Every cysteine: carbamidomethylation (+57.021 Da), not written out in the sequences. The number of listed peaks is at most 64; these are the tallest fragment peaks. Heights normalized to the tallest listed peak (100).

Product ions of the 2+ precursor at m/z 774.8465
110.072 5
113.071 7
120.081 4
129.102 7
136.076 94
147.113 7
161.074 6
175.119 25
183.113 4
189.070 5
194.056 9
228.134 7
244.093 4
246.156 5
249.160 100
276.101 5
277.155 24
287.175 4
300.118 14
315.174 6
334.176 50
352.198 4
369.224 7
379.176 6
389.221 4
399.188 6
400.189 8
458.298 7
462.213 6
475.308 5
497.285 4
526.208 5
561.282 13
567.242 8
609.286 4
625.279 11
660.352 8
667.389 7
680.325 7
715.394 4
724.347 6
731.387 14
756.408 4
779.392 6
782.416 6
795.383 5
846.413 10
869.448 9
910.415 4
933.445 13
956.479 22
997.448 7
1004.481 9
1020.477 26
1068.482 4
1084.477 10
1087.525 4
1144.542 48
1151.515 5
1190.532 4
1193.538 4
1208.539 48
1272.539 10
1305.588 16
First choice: YIGMSSDAVVM[+15.9949]GM[+15.9949]R - 99%
PTMs: oxidation on M11 and oxidation on M13; Chemical formula: C63H105N17O22S3; Monoisotopic mass: 1547.6782 Da; Precursor error: +0.1 ppm; Intensity explained: 63%
Peak assignments:
mz,ion
175.119,y_1
379.176,y_3
526.208,y_4
625.279,y_5
724.347,y_6
795.383,y_7
910.415,y_8
997.448,y_9
1084.477,y_10
1272.539,y_12
277.155,b_2
334.176,b_3
462.213,y_4-64
561.282,y_5-64
660.352,y_6-64
731.387,y_7-64
846.413,y_8-64
933.445,y_9-64
1020.477,y_10-64
1151.515,y_11-64
1208.539,y_12-64
249.160,a_2
161.074,GM-28 internal
189.070,GM internal
276.101,GMS internal
136.076,immonium Y

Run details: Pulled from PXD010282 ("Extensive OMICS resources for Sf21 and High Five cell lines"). The study covers Spodoptera frugiperda and Trichoplusia ni. Conditions of this sample: strain: Sf21; material: cells; extract: tryptic peptides, high pH reversed-phase prefractionated; method: MaxQuant Andromeda peak list, HCD FTMS. Proteolysis was carried out with trypsin. Note that fragments of known charge are reported as if singly charged.